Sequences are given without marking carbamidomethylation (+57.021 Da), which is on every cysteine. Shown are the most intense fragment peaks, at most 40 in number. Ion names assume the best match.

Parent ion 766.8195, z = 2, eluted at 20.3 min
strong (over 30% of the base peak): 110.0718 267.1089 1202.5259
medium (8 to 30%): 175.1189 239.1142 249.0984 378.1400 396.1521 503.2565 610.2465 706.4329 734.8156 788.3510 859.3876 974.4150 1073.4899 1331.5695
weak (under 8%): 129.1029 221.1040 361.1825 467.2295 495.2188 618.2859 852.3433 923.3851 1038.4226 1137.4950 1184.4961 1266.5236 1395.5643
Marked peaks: 175.1189 [y(1) +R], 361.1825 [y(3) +GE], 503.2565 [y(5) +AA], 618.2859 [y(6) +D], 852.3433 [y(8) +SM[Oxidation]], 923.3851 [y(9) +A], 1038.4226 [y(10) +D], 1137.4950 [y(11) +V], 1266.5236 [y(12) +E], 1395.5643 [y(13) +E], 267.1089 [b(2) +HE], 396.1521 [b(3) +E], 495.2188 [b(4) +V], 610.2465 [b(5) +D], 788.3510 [y(8)-CH4SO], 859.3876 [y(9)-CH4SO], 974.4150 [y(10)-CH4SO], 1073.4899 [y(11)-CH4SO], 1202.5259 [y(12)-CH4SO], 1331.5695 [y(13)-CH4SO], 249.0984 [b(2)-H2O], 378.1400 [b(3)-H2O], 239.1142 [a(2)], 734.8156 [p-CH4SO++], 110.0718 [immonium H]
Sequence: HEEVDASM[Oxidation]DAAGER
Probability: 0.99
Molecular formula: C59H93N19O27S; Intensity explained: 95%; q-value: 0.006; Source protein: Uncharacterized protein (LMXM_23_0640, E9AW79); Residues: 33-46; Species: Leishmania mexicana; Observed mass: 1531.624 Da; Termini: one end was not made by the enzyme; Residues whose order the peaks leave open: S7-M8, G12-E13

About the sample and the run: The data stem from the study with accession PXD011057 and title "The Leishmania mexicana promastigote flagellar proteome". Sample organism: Leishmania mexicana MHOM/GT/2001/U1103. The sample: run type: fraction series; time: promastigote stage; material: deflagellated cell bodies; extract: detergent-soluble (1% octylglucoside supernatant); fraction: gel slice 3. The protein sample was treated with trypsin for digestion. MS/MS acquired on Q Exactive.